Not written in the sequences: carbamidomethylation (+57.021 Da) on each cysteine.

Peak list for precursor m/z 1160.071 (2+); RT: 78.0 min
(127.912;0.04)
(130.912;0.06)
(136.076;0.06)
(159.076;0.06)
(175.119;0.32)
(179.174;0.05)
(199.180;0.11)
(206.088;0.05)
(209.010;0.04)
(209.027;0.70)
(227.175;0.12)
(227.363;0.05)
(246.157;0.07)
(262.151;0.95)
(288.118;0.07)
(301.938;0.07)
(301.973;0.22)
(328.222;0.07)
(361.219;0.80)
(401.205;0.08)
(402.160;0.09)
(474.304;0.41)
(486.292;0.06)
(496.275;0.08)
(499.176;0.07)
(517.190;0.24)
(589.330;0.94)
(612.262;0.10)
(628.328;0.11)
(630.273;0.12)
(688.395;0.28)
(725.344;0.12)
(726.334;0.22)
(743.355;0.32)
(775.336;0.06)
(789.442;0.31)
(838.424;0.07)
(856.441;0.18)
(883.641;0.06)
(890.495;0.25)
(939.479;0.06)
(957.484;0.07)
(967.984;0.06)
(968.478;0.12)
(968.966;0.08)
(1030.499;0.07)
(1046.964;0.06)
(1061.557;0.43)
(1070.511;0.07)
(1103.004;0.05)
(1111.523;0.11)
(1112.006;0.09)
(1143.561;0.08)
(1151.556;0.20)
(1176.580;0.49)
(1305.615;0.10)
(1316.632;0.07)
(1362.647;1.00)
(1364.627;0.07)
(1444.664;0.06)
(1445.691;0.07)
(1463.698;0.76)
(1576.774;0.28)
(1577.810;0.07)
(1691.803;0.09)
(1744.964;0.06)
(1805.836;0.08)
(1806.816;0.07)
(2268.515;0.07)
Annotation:
- 175.12: y1
- 262.15: y2
- 361.22: y3
- 474.30: y4
- 589.33: y5
- 688.40: y6
- 789.44: y7
- 890.50: y8
- 1061.56: y10
- 1176.58: y11
- 1305.62: y12
- 1362.65: y13
- 1463.70: y14
- 1576.77: y15
- 1691.80: y16
- 1805.84: y17
- 227.18: b2
- 328.22: b3
- 628.33: b6
- 743.36: b7
- 856.44: b8
- 957.48: b9
- 1143.56: b11
- 1445.69: y14-H2O
- 496.28: b5-H2O
- 725.34: b7-H2O
- 726.33: b7-NH3
- 838.42: b8-H2O
- 939.48: b9-H2O
- 199.18: a2
- 1151.56: precursor-NH3++
- 159.08: internal TG
- 288.12: internal TGE
- 401.21: internal LTGE
- 402.16: internal TGEN
Assignment: LLTGENDLTGEDGNTTVDIVSR (confident, 99%)
Mods: none
Elemental formula: C95H159N27O40
Calculated monoisotopic mass: 2318.1238 Da
Bonds covered: 18 of 21
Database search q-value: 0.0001
Neutral mass: 2318.127 Da
Stretches of unproven order: G4-E5, G13-N14

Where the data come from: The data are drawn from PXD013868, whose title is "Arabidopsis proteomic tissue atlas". Species: Arabidopsis thaliana. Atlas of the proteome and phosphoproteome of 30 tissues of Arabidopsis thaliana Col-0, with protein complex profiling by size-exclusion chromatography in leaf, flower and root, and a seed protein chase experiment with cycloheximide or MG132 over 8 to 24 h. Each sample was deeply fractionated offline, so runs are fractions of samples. Experimental condition: strain: Columbia-0; genotype: wild type. The proteins had been digested by trypsin. The fragmentation method was HCD, and the measurements were made on Q Exactive HF.